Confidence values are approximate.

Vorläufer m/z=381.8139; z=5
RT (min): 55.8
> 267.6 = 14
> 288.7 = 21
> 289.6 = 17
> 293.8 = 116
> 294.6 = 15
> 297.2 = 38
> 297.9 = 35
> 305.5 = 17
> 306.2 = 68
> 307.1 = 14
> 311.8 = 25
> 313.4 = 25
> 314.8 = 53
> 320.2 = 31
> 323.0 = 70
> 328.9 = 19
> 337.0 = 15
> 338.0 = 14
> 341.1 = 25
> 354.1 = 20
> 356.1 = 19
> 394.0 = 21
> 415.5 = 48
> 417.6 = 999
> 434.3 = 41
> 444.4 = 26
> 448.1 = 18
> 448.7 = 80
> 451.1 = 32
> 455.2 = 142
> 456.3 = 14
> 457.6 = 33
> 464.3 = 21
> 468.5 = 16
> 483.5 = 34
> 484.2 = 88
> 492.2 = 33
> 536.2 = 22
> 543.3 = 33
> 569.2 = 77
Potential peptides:
1) DGKNQLLGIHNEARRLA [very likely, 90%]
PTMs: none; Molecular formula: C80H137N29O25; Calculated mass: 1904.0340 Da; Precursor error: -0.5 ppm; Explained intensity: 56%; Bonds covered: 4 of 16; Protein's organism: Schizosaccharomyces pombe; Precursor neutral mass: 1904.033 Da; Order not fixed by the main ion series: D1-Q5, L7-I9, H10-E12, A13-A17
Peak identities: y(5)^2 at 293.8; y(11)^3 at 417.6; y(12)^3 at 455.2; y(8)^2 at 484.2; b(5) at 543.3

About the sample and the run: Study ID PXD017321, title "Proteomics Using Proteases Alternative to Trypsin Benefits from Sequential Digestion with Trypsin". The biological source of the sample is Schizosaccharomyces pombe OY26. Experimental condition: strain: oy26; material: whole cell lysate; extract: in-gel digest with AspN. Digestion protease: Asp-N. Instrument: LTQ Orbitrap Elite (fragmentation by CID). MS2 resolution: low (0.5 m/z tolerance).